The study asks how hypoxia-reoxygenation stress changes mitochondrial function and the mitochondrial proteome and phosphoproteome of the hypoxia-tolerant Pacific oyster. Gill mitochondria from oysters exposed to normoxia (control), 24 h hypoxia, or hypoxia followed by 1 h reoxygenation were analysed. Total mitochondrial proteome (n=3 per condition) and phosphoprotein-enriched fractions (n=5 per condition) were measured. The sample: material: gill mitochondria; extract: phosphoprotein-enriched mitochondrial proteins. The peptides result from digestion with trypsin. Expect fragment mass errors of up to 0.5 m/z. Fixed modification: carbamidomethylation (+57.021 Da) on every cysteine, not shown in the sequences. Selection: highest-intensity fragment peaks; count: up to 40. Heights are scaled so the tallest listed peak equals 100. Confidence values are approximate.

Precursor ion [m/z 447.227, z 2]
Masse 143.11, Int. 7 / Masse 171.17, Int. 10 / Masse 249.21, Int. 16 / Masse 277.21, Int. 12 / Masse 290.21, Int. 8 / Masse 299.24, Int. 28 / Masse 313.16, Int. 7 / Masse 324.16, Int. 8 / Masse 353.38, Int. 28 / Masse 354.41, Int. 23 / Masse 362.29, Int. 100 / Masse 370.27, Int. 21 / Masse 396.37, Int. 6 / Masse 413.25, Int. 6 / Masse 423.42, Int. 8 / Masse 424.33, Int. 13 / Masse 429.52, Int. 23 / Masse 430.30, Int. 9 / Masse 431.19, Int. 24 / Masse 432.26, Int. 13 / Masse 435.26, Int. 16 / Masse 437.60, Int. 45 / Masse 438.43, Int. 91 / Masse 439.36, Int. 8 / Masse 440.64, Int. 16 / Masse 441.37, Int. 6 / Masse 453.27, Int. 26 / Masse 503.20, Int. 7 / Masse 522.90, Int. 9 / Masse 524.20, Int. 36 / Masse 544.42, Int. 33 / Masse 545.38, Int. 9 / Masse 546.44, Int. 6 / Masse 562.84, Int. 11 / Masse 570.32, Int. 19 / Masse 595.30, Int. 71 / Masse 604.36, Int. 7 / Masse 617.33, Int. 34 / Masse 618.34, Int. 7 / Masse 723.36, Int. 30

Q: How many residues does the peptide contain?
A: 8 residues.

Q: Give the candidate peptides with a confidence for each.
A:
1. GIQAAYDR	0.99

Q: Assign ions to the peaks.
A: y6^2+ (362.29) | prec-18^2+ (438.43) | y5 (595.30) | y4 (524.20) | y6 (723.36) | b3 (299.24) | y6-18^2+ or b4-17 (353.38) | y3 (453.27) | b4 (370.27) | y3-18 (435.26) | b5-17 (424.33) | b2 (171.17) | y2 (290.21) | b5-18 (423.42) | b6 (604.36) | a2 (143.11) | b5 (441.37) | a5 (413.25)